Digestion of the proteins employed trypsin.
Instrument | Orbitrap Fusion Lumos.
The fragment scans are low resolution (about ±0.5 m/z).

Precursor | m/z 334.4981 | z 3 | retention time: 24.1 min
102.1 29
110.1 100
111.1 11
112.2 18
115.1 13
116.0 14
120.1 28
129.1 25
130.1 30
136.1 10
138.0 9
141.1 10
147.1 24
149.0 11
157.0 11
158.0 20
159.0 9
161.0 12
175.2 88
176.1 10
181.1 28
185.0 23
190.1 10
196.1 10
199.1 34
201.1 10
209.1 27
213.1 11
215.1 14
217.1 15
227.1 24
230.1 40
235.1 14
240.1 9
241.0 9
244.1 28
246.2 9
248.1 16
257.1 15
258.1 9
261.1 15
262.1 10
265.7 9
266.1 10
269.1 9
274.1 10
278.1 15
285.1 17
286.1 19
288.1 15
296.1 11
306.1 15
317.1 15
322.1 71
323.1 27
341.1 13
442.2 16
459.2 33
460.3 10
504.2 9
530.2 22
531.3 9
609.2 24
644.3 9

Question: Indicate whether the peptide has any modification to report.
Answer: The answer is no.

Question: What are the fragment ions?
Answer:
175.2 → y1 +R
322.1 → y2 +F
459.2 → y3 +H
230.1 → y3++
530.2 → y4 +A
265.7 → y4++
644.3 → y5 +N
215.1 → a2
110.1 → immonium H
120.1 → immonium F
460.3 → y3 iso1
531.3 → y4 iso1

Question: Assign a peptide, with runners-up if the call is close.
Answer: IEDNAHFR, probability 95%